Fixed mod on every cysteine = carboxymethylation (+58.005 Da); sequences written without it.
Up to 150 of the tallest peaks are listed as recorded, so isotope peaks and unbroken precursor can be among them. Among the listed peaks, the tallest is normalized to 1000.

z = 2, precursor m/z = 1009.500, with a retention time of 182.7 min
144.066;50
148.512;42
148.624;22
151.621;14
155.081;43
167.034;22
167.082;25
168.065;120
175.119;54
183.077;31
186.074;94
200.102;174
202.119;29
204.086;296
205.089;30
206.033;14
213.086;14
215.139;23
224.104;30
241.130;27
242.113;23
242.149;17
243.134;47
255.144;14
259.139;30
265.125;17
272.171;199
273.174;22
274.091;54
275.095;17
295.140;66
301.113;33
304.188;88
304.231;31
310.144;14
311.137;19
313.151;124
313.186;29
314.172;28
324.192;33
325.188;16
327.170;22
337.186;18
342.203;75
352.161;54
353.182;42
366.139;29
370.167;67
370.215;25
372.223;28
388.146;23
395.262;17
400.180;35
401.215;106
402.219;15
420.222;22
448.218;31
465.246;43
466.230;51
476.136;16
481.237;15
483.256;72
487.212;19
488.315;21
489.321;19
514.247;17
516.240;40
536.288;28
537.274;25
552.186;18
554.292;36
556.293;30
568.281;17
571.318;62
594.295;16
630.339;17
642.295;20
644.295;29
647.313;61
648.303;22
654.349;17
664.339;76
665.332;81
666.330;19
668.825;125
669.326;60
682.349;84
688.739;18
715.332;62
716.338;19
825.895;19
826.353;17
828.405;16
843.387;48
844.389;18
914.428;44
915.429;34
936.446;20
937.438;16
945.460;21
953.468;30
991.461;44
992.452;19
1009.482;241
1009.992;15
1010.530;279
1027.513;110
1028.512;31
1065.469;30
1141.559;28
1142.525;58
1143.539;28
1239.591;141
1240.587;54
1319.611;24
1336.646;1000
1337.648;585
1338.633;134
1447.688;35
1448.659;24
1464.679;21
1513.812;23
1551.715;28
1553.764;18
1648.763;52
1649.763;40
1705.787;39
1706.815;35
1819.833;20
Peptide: AQLGPSQPPDLAQAQDEPR, probability 99%
PTMs: none | Molecular formula: C85H136N26O31 | Calculated monoisotopic mass: 2016.9865 Da | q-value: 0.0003 | Precursor neutral mass: 2016.985 Da | Specificity: one end was not made by the enzyme
Peak assignments: 1336.65 = y12, 1337.65 = y12 isotope, 272.17 = y2, 200.10 = b2, 1239.59 = y11, 668.83 = y12 2+, 313.15 = internal-PSQ, 1027.51 = y9, 401.22 = y3, 682.35 = b7, 665.33 = b7-NH3, 664.34 = b7-H2O, 295.14 = internal-PSQ-H2O, 715.33 = y6, 669.33 = y12 2+ isotope, 1142.53 = y10, 1240.59 = y11 isotope, 175.12 = y1, 1648.76 = y15, 843.39 = y7, 914.43 = y8, 155.08 = internal-GP, 353.18 = b4-NH3, 516.24 = y4, 1649.76 = y15 isotope, 1705.79 = y16, 554.29 = b6, 1447.69 = y13-NH3, 915.43 = y8 isotope, 183.08 = b2-NH3, 1028.51 = y9 isotope, 224.10 = internal-GPS-H2O, 313.19 = b3, 644.30 = y5, 536.29 = b6-H2O, 1551.72 = y14, 1319.61 = y12-NH3, 242.11 = internal-GPS, 273.17 = y2 isotope, 1464.68 = y13, 716.34 = y6 isotope, 666.33 = b7-NH3 isotope, 844.39 = y7 isotope, 242.15 = internal-QL, 826.35 = y7-NH3, 402.22 = y3 isotope, 255.14 = y2-NH3, 213.09 = internal-PD

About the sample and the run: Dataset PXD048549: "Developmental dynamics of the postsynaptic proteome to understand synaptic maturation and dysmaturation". The study covers Callithrix jacchus and Mus musculus. The sample: health: normal; time: adult; extract: postsynaptic density fraction. The sample was digested using trypsin. The mass spectrometer used was Q Exactive HF-X, with HCD as the fragmentation method.